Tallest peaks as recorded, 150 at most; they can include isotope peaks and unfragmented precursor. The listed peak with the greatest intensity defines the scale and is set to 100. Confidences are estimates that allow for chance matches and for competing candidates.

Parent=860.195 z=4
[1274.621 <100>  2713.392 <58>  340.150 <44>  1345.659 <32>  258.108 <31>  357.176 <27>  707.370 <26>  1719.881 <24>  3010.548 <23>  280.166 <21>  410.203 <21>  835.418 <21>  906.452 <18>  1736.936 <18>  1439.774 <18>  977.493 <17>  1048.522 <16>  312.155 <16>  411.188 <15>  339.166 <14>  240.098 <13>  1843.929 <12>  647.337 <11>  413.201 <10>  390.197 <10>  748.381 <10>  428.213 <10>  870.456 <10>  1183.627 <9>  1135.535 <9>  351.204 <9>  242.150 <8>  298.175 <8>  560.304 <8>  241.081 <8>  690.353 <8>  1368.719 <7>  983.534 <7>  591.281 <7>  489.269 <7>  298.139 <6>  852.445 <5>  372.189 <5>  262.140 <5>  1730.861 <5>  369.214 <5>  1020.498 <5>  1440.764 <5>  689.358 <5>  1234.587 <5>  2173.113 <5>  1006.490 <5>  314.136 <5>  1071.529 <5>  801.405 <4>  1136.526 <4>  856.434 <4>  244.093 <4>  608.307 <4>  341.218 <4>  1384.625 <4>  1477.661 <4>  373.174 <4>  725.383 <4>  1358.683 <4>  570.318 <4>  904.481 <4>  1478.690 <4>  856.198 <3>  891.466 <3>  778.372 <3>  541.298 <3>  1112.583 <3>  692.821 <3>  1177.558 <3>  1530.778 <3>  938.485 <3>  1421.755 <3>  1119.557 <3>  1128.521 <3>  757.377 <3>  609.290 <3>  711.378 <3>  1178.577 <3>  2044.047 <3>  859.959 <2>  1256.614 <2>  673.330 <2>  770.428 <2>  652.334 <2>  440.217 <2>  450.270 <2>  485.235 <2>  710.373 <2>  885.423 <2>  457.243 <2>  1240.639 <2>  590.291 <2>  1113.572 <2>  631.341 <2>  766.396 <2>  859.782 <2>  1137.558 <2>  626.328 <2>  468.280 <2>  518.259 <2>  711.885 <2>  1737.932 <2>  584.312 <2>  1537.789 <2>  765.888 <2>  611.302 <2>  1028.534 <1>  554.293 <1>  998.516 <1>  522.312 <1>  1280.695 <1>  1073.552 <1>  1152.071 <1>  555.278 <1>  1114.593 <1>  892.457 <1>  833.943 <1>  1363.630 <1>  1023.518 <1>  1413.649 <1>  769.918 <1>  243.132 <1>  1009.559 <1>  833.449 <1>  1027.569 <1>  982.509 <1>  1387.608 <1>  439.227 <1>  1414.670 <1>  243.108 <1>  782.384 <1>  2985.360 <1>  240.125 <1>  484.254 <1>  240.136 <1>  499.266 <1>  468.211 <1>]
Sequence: QEVAPTVPSEVKESIIEAGKAPEAAASTSAVQDK, very high, 99%
Mods: none | Chemical formula: C147H245N39O55 | Theoretical neutral mass: 3436.7573 Da | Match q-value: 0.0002 | Measured neutral mass: 3436.751 Da | Order taken from the database: Q1-E2, P5-V7, P8-K12, S14-I15, G19-K20, D33-K34
Peak identities:
- y13, 1274.621
- y27, 2713.392
- b3-NH3, 340.150
- y14, 1345.659
- b2, 258.108
- b3, 357.176
- b7-H2O, 707.370
- y30, 3010.548
- internal PTV-H2O, 280.166
- b4-H2O, 410.203
- y8, 835.418
- y9, 906.452
- y10, 977.493
- y11, 1048.522
- b4-NH3, 411.188
- b3-H2O, 339.166
- b2-H2O, 240.098
- y19, 1843.929
- y6, 647.337
- internal VPSE, 413.201
- y3, 390.197
- y7, 748.381
- b4, 428.213
- internal PTV, 298.175
- y5, 560.304
- b2-NH3, 241.081
- y4, 489.269
- internal APE, 298.139
- y3-H2O, 372.189
- y2, 262.140
- y18, 1730.861
- internal VAPT, 369.214
- b10-H2O, 1020.498
- b13-NH3++, 689.358
- y22, 2173.113
- internal PSE, 314.136
- y17++, 801.405
- internal QD, 244.093
- b6-H2O, 608.307
- y3-NH3, 373.174
- b7, 725.383
- b9-H2O, 891.466
- internal PSEVK, 541.298
- y12, 1177.558
- y16, 1530.778
- b11-H2O, 1119.557
- y16-NH3++, 757.377
- b6-NH3, 609.290
- y21, 2044.047
- y13-H2O, 1256.614
- y14++, 673.330
- internal PEAAA, 440.217
- y16++ 13C, 766.396
- y16++, 765.888
- internal PTVPSE, 611.302
- internal IE, 243.132

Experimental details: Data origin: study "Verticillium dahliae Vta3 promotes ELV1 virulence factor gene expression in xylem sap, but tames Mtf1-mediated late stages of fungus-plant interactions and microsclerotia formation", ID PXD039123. Organism: Verticillium dahliae JR2. Sample details: strain: JR2; material: mycelium; medium: potato dextrose medium; time: 5 days growth; extract: GFP-Trap pull-down eluate. Cleaved with trypsin. Instrument of acquisition: Q Exactive HF. These are deconvoluted peaks, so an ion of higher charge, the precursor included, can appear at its 1+ m/z.